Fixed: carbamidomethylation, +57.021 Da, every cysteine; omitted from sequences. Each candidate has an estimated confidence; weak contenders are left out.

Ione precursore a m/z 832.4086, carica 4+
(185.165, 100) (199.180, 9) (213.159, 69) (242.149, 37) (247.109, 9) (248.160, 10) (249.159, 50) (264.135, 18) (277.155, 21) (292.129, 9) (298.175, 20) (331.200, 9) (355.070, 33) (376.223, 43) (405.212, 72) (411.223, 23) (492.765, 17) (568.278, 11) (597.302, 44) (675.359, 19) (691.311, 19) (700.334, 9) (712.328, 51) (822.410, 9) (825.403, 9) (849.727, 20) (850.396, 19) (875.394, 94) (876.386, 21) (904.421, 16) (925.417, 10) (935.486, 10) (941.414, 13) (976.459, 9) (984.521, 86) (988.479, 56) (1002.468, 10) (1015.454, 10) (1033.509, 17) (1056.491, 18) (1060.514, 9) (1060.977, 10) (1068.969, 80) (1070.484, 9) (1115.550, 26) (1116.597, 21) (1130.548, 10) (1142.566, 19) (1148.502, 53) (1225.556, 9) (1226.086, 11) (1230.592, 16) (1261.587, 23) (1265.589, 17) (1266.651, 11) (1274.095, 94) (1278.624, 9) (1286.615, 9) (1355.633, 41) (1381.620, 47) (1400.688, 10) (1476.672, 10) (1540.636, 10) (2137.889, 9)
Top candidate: IVYLQYPSLIPHHQ(+0.98)CSQLCLYDWYTK
Confidence: 0.65
Competing matches: IVYLQYPSLIPHHQCSQ(+0.98)LCLYDWYTK (prob. 0.30)
From protein: Acylamino-acid-releasing enzyme (APEH, P13798)
Organism: Homo sapiens
Neutral mass: 3325.605 Da
Fragment assignments (first sequence): 248.160 (y2), 411.223 (y3), 597.302 (y4), 712.328 (y5), 875.394 (y6), 988.479 (y7), 1148.502 (y8), 1261.587 (y9), 1476.672 (y11), 1068.969 (y16++), 1225.556 (y19++), 1274.095 (y20++), 849.727 (y20+++), 1355.633 (y21++), 213.159 (b2), 376.223 (b3), 1033.509 (b17++), 1265.589 (y20-NH3++), 185.165 (a2), 242.149 (internal LQ), 249.159 (internal YL-CO), 264.135 (internal QY-CO), 277.155 (internal YL), 292.129 (internal QY), 298.175 (internal PSL), 405.212 (internal YLQ), 568.278 (internal YLQY)

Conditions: Source species: Homo sapiens. Conditions of this sample: run type: fraction series; material: cell lysate tryptic digest; method: 2D SCX-RP UHPLC-MS/MS, long gradients; fraction: SCX 500 mM salt step. Protein cleavage by trypsin. The experiment used HCD for fragmentation.